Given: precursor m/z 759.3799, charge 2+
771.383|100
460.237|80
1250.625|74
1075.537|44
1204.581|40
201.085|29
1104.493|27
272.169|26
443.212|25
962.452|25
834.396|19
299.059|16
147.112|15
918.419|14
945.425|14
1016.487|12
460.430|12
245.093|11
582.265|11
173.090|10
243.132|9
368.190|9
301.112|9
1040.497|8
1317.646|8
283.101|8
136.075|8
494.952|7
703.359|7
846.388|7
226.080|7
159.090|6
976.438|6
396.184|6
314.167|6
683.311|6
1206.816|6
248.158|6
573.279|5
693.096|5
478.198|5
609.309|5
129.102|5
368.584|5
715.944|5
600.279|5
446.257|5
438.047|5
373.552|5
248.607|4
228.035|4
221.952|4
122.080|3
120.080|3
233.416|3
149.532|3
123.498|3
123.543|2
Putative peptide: AEIELQMQEDIAK
Match confidence: 99%
Could also be: none
Theoretical neutral mass: 1516.7443 Da | Matched intensity: 30% | Bonds covered: 8 of 12 | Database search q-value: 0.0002 | Observed mass: 1516.745 Da
Matched peaks: 129.102 -> y1-H2O, 147.112 -> y1, 173.090 -> a2, 201.085 -> b2, 314.167 -> b3, 443.212 -> b4, 446.257 -> y4, 703.359 -> y6, 834.396 -> y7, 945.425 -> y8-NH3, 962.452 -> y8, 1075.537 -> y9, 1204.581 -> y10

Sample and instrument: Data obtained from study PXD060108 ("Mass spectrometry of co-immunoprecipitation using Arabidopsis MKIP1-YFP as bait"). Organism of origin: Arabidopsis thaliana. Conditions of this sample: strain: Col-0; extract: anti-YFP co-immunoprecipitate. The digesting enzyme was trypsin. Acquired on Q Exactive. These are deconvoluted peaks, so an ion of higher charge, the precursor included, can appear at its 1+ m/z.